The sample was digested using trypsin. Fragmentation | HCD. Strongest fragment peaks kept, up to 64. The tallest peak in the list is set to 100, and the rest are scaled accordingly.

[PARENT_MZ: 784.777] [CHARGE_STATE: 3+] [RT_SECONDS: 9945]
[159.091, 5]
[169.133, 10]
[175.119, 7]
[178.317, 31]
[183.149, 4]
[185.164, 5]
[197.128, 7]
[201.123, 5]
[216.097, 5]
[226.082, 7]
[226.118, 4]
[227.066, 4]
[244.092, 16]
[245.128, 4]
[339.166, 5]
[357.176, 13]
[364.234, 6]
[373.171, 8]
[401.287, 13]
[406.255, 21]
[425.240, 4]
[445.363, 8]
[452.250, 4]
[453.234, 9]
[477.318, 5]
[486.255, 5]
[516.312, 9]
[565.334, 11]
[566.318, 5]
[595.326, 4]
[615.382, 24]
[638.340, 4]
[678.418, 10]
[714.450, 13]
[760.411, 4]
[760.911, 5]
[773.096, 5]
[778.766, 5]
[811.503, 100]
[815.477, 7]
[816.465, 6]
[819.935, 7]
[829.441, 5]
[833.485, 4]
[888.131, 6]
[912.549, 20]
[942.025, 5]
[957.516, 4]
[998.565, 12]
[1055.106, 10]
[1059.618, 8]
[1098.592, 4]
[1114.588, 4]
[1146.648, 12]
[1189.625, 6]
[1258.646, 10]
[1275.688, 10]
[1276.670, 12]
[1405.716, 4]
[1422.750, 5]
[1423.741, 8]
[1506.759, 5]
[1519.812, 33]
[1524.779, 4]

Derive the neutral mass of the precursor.
First m/z − 1.00728, then × 3: 2351.309 Da.

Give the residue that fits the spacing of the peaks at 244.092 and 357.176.
The separation is 113.084, consistent with leucine or isoleucine (L/I) at residue mass 113.084.

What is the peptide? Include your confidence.
1. QDILLLHPFESFTPVVDLLR 0.90

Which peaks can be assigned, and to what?
- y7+, 811.503
- y13+, 1519.812
- y5+, 615.382
- y7++, 406.255
- y8+, 912.549
- b2+, 244.092
- y3+, 401.287
- y6+, 714.450
- b3+, 357.176
- y17++, 998.565
- y10+, 1146.648
- b5-H2O+, 565.334
- b6-H2O+, 678.418
- y18++, 1055.106
- y11+, 1275.688
- int(PV-CO), 169.133
- b4-NH3+, 453.234
- y4+, 516.312
- y9+, 1059.618
- int(PV), 197.128
- b14++, 819.935
- b7-H2O+, 815.477
- b2-H2O+, 226.082
- y1+, 175.119
- b7-NH3+, 816.465
- int(LLH), 364.234
- b10-NH3+, 1189.625
- y16++, 942.025
- a2+, 216.097
- b5-NH3+, 566.318
- y12+, 1422.750
- prec-H2O+++, 778.766
- y13++ isotope, 760.911
- int(LLLH), 477.318
- b3-H2O+, 339.166
- b2-NH3+, 227.066
- b13-NH3+, 1524.779
- int(PF), 245.128
- y13++, 760.411
- b4-H2O+, 452.250
- b7+, 833.485